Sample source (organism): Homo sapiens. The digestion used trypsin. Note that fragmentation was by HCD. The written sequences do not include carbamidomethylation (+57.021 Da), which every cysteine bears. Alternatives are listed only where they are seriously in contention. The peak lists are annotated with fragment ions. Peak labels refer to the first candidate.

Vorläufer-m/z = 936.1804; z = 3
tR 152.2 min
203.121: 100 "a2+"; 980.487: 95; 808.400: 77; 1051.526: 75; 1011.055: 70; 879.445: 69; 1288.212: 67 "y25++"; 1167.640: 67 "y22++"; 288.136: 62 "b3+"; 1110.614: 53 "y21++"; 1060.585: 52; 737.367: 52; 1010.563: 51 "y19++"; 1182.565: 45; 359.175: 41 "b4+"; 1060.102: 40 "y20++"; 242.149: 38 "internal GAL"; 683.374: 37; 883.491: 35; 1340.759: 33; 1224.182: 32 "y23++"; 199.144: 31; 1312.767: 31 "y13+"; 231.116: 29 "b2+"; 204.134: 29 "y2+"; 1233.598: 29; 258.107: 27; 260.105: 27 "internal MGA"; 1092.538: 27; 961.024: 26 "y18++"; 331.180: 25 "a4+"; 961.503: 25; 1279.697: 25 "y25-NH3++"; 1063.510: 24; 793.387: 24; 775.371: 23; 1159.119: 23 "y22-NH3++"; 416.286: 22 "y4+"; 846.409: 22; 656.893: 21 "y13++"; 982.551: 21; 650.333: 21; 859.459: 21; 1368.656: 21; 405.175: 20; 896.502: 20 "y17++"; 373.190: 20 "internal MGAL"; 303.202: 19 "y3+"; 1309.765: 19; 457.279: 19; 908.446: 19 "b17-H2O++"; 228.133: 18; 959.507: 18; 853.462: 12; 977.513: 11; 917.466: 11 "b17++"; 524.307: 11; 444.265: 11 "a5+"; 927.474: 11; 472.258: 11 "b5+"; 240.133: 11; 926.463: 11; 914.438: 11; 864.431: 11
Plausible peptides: {"VMGALNTVVENLHDPDKVSSVLALVGK at M+1": 0.90}
Modifications: none
Intensity explained: 45%
Backbone bonds with an ion: 14 of 26
Protein's organism: Homo sapiens
Measured neutral mass: 2805.519 Da (M+1 peak)
Stretches of unproven order: V1-M2, N11-D14, P15-K17, V18-A23, G26-K27